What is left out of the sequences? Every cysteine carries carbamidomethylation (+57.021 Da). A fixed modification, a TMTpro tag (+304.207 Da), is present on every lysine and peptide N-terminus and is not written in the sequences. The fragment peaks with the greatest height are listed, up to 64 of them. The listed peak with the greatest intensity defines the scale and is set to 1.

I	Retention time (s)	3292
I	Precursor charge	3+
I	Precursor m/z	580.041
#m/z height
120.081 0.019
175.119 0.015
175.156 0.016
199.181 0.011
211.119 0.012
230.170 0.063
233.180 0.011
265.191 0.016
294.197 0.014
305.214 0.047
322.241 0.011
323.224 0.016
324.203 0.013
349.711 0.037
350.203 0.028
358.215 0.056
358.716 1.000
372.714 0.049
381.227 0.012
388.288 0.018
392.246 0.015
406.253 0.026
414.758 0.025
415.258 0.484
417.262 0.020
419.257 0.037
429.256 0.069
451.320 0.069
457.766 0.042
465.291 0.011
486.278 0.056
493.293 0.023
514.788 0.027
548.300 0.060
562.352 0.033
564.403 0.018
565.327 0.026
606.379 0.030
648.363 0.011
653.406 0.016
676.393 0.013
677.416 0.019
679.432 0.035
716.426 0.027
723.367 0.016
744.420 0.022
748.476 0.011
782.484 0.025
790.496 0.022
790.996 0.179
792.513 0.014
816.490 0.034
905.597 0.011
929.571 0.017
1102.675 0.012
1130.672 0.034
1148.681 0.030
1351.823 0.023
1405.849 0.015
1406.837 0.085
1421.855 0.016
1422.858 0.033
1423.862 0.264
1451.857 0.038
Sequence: STLARLIVEK
P(correct): 90%
Modified residues: only the fixed ones | Calculated monoisotopic mass: 1737.1010 Da | Share of listed intensity explained: 10% | Bonds covered: 8 of 9 | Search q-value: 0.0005 | Protein match: 2',3'-cyclic-nucleotide 3'-phosphodiesterase (Cnp, P13233) | Location: 64-73 | Species: Rattus norvegicus | Observed mass: 1737.101 Da
Peak identities: 305.214: cleaved tag; 392.246: b1; 417.262: b5²⁺; 451.320: y1; 493.293: b2; 562.352: y2-H2O; 606.379: b3; 677.416: b4; 679.432: y3; 792.513: y4; 816.490: b5-NH3; 905.597: y5; 929.571: b6-NH3

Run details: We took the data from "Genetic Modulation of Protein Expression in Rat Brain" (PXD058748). The specimen is from Rattus norvegicus. Sample details: material: whole brain. Proteins were cut into peptides with trypsin. The instrument was Orbitrap Fusion, and the fragmentation method was HCD.